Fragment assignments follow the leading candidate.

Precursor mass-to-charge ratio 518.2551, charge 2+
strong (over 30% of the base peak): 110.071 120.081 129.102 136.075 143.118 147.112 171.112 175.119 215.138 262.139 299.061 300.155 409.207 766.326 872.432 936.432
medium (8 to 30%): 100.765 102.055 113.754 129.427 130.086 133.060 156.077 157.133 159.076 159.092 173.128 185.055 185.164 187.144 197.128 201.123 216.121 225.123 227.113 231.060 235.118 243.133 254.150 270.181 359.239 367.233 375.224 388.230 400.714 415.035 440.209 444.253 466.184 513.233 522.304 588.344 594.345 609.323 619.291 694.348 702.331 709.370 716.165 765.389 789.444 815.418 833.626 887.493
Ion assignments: {"147.11": "y1 +K", "262.14": "y2 +D", "375.22": "y3 +L", "619.29": "y5 +DE", "766.33": "y6 +M[+15.9949]", "440.21": "y7^2 +L", "936.43": "y8 +G", "270.18": "b3 +VGL", "130.09": "y1-NH3", "702.33": "y6-CH4SO", "815.42": "y7-CH4SO", "872.43": "y8-CH4SO", "129.10": "a2", "102.06": "E immonium"}
Top candidate: VGLM[+15.9949]DELDK (0.99)
Modifications: oxidation on M4
Elemental formula: C43H74N10O17S
Backbone bonds with an ion: 7 of 8
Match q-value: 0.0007
Source protein: Signal recognition particle receptor FtsY (ftsY, P9WGD9)
Location: 321-329
Organism: Mycobacterium tuberculosis
Order not fixed by the main ion series: D5-E6

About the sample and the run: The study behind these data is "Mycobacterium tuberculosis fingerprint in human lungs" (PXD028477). Organisms in this study: Homo sapiens and Mycobacterium tuberculosis H37Rv. Recorded for this sample: material: exhaled breath condensate; extract: total protein, trypsin digest. Proteins were subjected to digestion with trypsin. For these measurements the instrument was Q Exactive HF-X.